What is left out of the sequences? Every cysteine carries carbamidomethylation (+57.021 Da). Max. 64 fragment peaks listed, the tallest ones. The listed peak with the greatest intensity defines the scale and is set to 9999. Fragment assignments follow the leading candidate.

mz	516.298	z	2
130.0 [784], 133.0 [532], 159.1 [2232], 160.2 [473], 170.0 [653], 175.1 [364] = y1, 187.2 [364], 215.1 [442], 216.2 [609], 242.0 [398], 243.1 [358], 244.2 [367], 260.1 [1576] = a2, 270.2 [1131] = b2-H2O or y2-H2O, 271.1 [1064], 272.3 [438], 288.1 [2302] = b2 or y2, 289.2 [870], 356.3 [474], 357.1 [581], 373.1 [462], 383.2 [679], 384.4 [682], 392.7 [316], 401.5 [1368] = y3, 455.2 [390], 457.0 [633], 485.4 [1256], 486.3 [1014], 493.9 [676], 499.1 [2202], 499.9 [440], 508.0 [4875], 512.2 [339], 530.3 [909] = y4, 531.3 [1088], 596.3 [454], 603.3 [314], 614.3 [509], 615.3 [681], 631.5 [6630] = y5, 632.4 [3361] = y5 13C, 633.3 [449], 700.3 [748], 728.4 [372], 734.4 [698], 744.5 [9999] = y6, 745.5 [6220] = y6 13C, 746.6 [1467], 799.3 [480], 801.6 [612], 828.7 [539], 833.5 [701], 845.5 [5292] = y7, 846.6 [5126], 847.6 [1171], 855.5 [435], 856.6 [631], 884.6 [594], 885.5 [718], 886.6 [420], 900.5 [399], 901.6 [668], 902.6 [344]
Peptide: WTITEIIR (0.99)
Mods: none
Chemical formula: C48H78N12O13
Intensity explained: 47%
Backbone bonds with an ion: 6 of 7
Order not shown by the fragments: none

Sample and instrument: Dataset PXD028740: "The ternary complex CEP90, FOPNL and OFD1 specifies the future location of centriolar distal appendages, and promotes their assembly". organism=Homo sapiens. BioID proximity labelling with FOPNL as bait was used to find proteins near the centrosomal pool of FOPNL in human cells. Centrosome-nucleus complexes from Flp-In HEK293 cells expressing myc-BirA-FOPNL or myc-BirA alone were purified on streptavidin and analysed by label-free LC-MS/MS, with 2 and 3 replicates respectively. Conditions of this sample: strain: HEK293 Flp-In T-REx; material: centrosome-nucleus complexes; extract: streptavidin pull-down (BioID). The proteins underwent trypsin digestion. MS instrument: Orbitrap Fusion | fragmentation: CID. Fragment m/z values are accurate only to about 0.5.